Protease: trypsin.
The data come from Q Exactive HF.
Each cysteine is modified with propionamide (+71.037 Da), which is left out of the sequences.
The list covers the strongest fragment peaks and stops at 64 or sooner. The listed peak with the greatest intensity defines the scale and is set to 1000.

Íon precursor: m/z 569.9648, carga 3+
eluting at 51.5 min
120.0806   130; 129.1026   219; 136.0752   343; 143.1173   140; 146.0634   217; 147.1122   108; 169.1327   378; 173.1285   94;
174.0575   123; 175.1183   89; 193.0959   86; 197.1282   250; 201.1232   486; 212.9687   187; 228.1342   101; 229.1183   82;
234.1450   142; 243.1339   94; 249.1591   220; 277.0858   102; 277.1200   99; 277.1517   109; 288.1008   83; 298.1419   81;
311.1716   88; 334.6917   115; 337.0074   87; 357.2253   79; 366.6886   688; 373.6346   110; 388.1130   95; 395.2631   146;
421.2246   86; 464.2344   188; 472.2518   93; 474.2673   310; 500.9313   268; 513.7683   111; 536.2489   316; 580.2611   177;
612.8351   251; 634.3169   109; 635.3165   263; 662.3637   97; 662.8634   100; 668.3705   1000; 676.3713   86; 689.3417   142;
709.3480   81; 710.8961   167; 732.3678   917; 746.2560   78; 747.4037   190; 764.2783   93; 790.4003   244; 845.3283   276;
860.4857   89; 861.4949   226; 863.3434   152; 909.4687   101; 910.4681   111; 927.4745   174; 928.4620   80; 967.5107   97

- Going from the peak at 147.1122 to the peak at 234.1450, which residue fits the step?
  Gap: 87.0328 | Match: serine (S) | Residue mass: 87.0320

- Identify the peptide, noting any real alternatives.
  (+42.01)-MNPVVVVHGGGASNISK
Chance of being right: 99%

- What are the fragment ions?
  129.10 [y1-H2O+]; 146.06 [a1+]; 147.11 [y1+]; 174.06 [b1+]; 234.15 [y2+]; 288.10 [b2+]; 464.23 [y10++]; 474.27 [y15+++]; 513.77 [y11++]; 612.84 [y13++]; 662.36 [y14++]; 662.86 [y14++ iso1]; 710.90 [y15++]; 790.40 [y9+]
Probably co-isolated: GAEEM(+15.99)ETVIPVDVM(+15.99)R, 3+, precursor 569.94. Ions: 175.12 [y1+]; 421.22 [y3+]; 536.25 [y4+]; 635.32 [y5+]; 732.37 [y6+]; 764.28 [b7+]; 863.34 [b8+]